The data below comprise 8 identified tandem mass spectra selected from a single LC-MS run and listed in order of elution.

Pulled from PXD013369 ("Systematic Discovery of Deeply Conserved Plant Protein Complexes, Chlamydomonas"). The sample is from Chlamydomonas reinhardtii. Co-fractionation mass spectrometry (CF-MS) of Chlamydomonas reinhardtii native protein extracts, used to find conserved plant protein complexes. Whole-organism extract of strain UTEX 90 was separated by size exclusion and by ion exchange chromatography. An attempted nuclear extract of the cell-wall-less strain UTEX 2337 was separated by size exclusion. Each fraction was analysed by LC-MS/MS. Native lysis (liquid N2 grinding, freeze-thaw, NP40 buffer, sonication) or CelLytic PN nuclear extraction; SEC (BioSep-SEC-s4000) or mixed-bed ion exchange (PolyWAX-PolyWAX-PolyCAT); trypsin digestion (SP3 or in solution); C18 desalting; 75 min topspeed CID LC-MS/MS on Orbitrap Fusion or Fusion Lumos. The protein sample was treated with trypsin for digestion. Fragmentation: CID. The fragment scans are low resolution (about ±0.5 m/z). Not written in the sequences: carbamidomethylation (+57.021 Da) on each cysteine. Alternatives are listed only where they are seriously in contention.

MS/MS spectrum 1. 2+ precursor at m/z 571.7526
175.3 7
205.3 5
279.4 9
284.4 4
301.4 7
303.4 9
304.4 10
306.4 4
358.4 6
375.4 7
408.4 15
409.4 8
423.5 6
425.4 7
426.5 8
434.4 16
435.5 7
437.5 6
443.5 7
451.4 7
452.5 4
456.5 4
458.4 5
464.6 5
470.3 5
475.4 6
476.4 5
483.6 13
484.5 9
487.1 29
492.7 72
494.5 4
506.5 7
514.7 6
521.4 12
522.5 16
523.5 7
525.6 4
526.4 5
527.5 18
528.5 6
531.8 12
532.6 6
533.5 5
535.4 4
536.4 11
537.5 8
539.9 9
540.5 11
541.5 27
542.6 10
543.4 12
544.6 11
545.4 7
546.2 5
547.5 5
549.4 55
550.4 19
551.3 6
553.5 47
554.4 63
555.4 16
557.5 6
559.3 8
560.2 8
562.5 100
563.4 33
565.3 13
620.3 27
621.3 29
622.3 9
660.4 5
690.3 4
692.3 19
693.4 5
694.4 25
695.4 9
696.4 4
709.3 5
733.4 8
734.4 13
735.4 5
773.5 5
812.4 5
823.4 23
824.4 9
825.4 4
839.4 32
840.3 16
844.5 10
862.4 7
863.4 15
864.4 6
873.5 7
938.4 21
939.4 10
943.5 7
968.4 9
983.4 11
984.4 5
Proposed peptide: GM[Oxidation]VFEEMQR
Assignment confidence: 99%
PTMs: oxidation on M2; Molecular formula: C47H75N13O16S2; Calculated monoisotopic mass: 1141.4896 Da; Precursor neutral mass: 1141.491 Da
Assignments: y8²⁺ at 543.4, parent-H2O²⁺ at 562.5, y5 at 692.3, y5 M+1 at 693.4, b6 at 709.3, a7 at 812.4, y6 at 839.4, y7 at 938.4, y7 M+1 at 939.4, b8 at 968.4

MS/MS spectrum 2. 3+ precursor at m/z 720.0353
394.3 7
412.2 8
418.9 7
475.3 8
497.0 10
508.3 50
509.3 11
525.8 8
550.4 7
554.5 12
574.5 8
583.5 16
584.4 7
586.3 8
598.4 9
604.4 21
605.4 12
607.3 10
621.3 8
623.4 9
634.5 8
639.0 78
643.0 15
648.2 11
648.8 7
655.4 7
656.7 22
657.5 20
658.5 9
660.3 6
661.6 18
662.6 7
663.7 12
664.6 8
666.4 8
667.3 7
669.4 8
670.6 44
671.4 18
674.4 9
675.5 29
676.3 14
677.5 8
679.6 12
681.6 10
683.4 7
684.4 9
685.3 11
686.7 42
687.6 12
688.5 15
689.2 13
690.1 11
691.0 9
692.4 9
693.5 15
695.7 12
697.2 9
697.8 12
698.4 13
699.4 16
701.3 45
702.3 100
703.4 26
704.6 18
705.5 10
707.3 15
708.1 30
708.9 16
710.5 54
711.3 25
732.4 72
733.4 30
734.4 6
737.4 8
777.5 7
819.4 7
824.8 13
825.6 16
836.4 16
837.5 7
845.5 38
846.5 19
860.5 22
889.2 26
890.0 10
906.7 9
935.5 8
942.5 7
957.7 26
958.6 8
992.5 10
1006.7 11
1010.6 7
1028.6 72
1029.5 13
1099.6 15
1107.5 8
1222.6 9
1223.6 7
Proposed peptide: NEHKEVVVDDFLGAEEAKK picked at isotope +1
Assignment confidence: 99%
PTMs: none; Molecular formula: C94H149N25O33; Calculated monoisotopic mass: 2156.0750 Da; Precursor neutral mass: 2157.084 Da (M+1 peak)
Assignments: b7²⁺ at 418.9, y4 at 475.3, y9²⁺ at 497.0, b9²⁺ at 525.8, y10²⁺ at 554.5, b10²⁺ at 583.5, y5-H2O at 586.3, y5 at 604.4, b5-NH3 at 621.3, y17³⁺ at 639.0, y12²⁺ at 661.6, y6 at 675.5, y6 M+1 at 676.3, y7 at 732.4, y7 M+1 at 733.4, b6 at 737.4, b14²⁺ at 777.5, b7-NH3 at 819.4, b7 at 836.4, b7 M+1 at 837.5, y8 at 845.5, y8 M+1 at 846.5, y16²⁺ at 889.2, b16²⁺ at 906.7, b8 at 935.5, y17²⁺ at 957.7, y9 at 992.5, y10 at 1107.5, y11 at 1222.6, y11 M+1 at 1223.6

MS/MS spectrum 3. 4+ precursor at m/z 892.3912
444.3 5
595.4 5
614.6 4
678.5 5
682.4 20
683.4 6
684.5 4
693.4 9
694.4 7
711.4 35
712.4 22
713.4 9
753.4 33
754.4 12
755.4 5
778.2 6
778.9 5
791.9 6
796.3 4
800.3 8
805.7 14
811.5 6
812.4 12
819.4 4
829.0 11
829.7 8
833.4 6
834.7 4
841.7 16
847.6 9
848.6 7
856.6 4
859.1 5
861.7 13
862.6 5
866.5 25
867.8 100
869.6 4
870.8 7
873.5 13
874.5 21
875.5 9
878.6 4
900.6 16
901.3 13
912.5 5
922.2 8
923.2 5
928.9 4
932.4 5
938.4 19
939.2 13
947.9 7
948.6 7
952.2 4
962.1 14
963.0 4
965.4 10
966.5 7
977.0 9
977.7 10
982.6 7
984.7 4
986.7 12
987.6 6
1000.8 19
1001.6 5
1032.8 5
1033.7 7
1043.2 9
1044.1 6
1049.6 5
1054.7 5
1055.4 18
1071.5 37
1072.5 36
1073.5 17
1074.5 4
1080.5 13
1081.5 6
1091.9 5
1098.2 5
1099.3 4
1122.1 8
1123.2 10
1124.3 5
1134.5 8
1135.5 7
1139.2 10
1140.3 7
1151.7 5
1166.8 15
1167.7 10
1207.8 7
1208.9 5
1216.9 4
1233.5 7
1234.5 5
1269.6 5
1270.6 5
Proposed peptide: SDAEYASHSDAVSCIEWRPDHADVLASCSNSK picked at isotope +2
Assignment confidence: 99%
PTMs: only the fixed ones; Molecular formula: C147H222N44O56S2; Calculated monoisotopic mass: 3563.5318 Da; Precursor neutral mass: 3565.536 Da (M+2 peak)
Assignments: y5 at 595.4, y6 at 682.4, y6 M+1 at 683.4, y7 at 753.4, y7 M+1 at 754.4, y8 at 866.5, b23³⁺ at 867.8, y23³⁺ at 873.5, y16²⁺ at 922.2, b26³⁺ at 962.1, y9 at 965.4, y9 M+1 at 966.5, y17-H2O²⁺ at 977.7, y17²⁺ at 986.7, y27³⁺ at 1000.8, y18²⁺ at 1043.2, y10 at 1080.5, y19²⁺ at 1123.2, b11 at 1134.5, b11 M+1 at 1135.5, b20²⁺ at 1139.2, y11 at 1151.7, y20²⁺ at 1166.8, b12 at 1233.5, b12 M+1 at 1234.5

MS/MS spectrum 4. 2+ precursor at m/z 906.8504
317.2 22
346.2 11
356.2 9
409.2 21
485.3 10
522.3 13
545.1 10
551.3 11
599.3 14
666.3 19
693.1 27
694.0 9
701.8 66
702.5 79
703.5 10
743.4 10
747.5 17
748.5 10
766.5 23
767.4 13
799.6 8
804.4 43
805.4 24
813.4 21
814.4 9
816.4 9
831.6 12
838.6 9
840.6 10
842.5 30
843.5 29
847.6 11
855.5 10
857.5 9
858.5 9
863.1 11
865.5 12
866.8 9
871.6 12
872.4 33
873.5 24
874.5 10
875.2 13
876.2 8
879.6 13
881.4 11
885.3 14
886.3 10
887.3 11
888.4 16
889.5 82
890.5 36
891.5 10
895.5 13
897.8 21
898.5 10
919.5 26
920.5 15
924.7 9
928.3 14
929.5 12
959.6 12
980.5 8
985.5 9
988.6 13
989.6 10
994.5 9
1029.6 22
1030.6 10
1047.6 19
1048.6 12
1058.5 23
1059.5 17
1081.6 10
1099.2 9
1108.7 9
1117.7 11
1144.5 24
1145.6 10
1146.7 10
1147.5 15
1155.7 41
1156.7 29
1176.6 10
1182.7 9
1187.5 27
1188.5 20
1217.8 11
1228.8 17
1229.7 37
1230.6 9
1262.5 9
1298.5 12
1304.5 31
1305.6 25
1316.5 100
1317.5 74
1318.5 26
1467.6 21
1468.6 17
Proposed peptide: CNAYCDTDFDTFQR
Assignment confidence: 90%
PTMs: only the fixed ones; Molecular formula: C75H105N21O28S2; Calculated monoisotopic mass: 1811.6879 Da; Precursor neutral mass: 1811.686 Da
Assignments: b3 at 346.2, y4 at 551.3, y5 at 666.3, y6 at 813.4, y6 M+1 at 814.4, b7 at 885.3, parent-H2O²⁺ at 897.8, y7 at 928.3, y8 at 1029.6, y8 M+1 at 1030.6, y9 at 1144.5, y9 M+1 at 1145.6, b9 at 1147.5, b10 at 1262.5, y10 at 1304.5, y10 M+1 at 1305.6, y11 at 1467.6, y11 M+1 at 1468.6

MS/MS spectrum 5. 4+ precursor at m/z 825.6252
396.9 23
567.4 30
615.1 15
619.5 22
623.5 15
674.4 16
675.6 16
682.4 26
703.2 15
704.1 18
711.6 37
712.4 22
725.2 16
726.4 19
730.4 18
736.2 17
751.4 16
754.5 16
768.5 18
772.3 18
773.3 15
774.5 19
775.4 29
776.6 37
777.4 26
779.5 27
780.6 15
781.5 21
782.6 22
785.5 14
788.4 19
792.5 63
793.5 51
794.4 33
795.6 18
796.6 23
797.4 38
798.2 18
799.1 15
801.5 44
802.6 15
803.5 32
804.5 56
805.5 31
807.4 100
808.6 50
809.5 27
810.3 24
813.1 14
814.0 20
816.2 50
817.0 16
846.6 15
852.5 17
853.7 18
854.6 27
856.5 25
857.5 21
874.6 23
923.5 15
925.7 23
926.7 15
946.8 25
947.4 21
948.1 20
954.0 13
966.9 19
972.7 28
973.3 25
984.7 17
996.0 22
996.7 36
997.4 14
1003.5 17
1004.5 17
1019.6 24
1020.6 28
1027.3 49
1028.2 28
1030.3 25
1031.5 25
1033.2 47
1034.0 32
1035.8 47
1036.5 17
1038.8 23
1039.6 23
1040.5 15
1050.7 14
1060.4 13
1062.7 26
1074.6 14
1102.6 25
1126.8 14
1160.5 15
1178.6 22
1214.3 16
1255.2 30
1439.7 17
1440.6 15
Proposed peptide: LAQAGMHHEASLCWVCGGHTDQAVSYWAR picked at isotope +1
Assignment confidence: 98%
PTMs: only the fixed ones; Molecular formula: C142H208N44O42S3; Calculated monoisotopic mass: 3297.4655 Da; Precursor neutral mass: 3298.472 Da (M+1 peak)
Assignments: b11²⁺ at 567.4, y5 at 682.4, b13²⁺ at 704.1, y6 at 781.5, y14²⁺ at 804.5, y7 at 852.5, y17²⁺ at 1027.3, b20²⁺ at 1102.6

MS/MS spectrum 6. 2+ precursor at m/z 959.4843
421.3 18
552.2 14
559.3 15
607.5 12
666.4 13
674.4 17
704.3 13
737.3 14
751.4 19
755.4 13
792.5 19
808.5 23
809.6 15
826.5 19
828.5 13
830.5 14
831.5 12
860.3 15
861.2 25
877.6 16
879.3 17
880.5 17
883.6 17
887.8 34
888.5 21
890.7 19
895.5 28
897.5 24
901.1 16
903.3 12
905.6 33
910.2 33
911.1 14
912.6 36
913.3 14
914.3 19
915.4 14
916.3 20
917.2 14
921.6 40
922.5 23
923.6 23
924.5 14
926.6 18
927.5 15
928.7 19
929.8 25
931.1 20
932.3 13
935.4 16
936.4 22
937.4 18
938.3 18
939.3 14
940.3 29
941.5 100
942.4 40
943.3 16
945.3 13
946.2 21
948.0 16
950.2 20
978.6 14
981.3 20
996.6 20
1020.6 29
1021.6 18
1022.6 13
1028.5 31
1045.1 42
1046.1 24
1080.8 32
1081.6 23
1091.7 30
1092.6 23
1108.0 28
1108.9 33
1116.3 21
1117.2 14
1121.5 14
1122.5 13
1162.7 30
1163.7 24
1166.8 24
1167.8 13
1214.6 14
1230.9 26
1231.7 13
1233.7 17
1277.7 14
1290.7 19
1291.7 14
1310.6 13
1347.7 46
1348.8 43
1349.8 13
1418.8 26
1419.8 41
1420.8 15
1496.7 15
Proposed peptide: AAGGGGGAAGGAAAVENASVFVR picked at isotope +1
Assignment confidence: 99%
PTMs: none; Molecular formula: C80H129N27O28; Calculated monoisotopic mass: 1915.9500 Da; Precursor neutral mass: 1916.954 Da (M+1 peak)
Assignments: y3 at 421.3, b9-H2O at 552.2, y5 at 607.5, y14²⁺ at 674.4, b12 at 755.4, y7 at 792.5, b13-H2O at 808.5, b13-H2O M+1 at 809.6, b13 at 826.5, b14 at 897.5, y8 at 921.6, y8 M+1 at 922.5, y22²⁺ at 923.6, parent-H2O²⁺ at 950.2, b15 at 996.6, y9 at 1020.6, y9 M+1 at 1021.6, y10 at 1091.7, y10 M+1 at 1092.6, y11 at 1162.7, y11 M+1 at 1163.7, y12 at 1233.7, y13 at 1290.7, y13 M+1 at 1291.7, b18 at 1310.6, y14 at 1347.7, y14 M+1 at 1348.8, y15 at 1418.8, b20 at 1496.7

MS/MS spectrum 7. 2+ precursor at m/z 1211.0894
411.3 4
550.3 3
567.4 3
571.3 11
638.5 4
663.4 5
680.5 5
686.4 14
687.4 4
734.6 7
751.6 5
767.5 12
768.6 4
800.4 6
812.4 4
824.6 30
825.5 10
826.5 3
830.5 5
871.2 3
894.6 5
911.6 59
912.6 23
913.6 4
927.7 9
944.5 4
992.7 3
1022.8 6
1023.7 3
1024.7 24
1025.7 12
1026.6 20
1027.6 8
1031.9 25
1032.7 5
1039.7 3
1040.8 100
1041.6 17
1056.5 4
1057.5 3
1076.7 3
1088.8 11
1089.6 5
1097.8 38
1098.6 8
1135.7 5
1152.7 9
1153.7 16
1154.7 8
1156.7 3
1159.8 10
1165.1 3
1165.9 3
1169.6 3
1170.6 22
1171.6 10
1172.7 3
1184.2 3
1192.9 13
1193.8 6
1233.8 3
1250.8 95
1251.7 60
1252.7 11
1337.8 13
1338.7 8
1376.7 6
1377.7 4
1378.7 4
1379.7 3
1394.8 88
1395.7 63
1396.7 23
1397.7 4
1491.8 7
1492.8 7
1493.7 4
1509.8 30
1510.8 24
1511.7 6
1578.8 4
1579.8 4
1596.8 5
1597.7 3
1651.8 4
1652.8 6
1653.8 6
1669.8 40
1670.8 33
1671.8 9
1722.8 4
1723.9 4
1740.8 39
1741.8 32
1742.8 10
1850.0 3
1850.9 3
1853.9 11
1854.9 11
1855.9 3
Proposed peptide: LLNPELACDGSPEISGPVCVHR picked at isotope +1
Assignment confidence: 99%
PTMs: only the fixed ones; Molecular formula: C102H166N30O34S2; Calculated monoisotopic mass: 2419.1624 Da; Precursor neutral mass: 2420.164 Da (M+1 peak)
Assignments: y3 at 411.3, b5-NH3 at 550.3, b5 at 567.4, y4 at 571.3, b6-NH3 at 663.4, b6 at 680.5, b7-NH3 at 734.6, b7 at 751.6, y6 at 767.5, y6 M+1 at 768.6, y7 at 824.6, y7 M+1 at 825.5, b8 or y8 at 911.6, y17²⁺ at 927.7, y9 at 1024.7, y9 M+1 at 1025.7, b9 at 1026.6, b9 M+1 at 1027.6, y19²⁺ at 1040.8, y20²⁺ at 1097.8, y10-H2O at 1135.7, b11-H2O at 1152.7, y10 at 1153.7, y10 M+1 at 1154.7, b11 at 1170.6, b11 M+1 at 1171.6, y11-NH3 at 1233.8, y11 at 1250.8, y11 M+1 at 1251.7, y12 at 1337.8, y12 M+1 at 1338.7, y13-H2O at 1376.7, b13-H2O at 1378.7, y13 at 1394.8, y13 M+1 at 1395.7, y14 or b14 at 1509.8, b15-H2O at 1578.8, b15 at 1596.8, b15 M+1 at 1597.7, y15-H2O at 1651.8, y15-NH3 at 1652.8, y15 at 1669.8, y15 M+1 at 1670.8, y16 at 1740.8, y16 M+1 at 1741.8, b18 at 1850.0, b18 M+1 at 1850.9, y17 at 1853.9, y17 M+1 at 1854.9

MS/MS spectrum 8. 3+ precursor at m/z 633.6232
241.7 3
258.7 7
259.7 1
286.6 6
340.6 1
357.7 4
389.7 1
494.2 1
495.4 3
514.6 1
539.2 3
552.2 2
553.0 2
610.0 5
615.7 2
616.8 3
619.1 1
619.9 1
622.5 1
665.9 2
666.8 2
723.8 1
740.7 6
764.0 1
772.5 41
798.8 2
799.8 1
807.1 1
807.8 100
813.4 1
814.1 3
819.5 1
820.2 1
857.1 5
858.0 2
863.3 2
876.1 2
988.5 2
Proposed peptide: WVAPDIDNPDYVHDDK
Assignment confidence: 90%
PTMs: none; Molecular formula: C85H119N21O29; Calculated monoisotopic mass: 1897.8483 Da; Precursor neutral mass: 1897.848 Da
Assignments: b2 at 286.6, b3 at 357.7, y9²⁺ at 552.2, y14-H2O²⁺ at 798.8, y14²⁺ at 807.8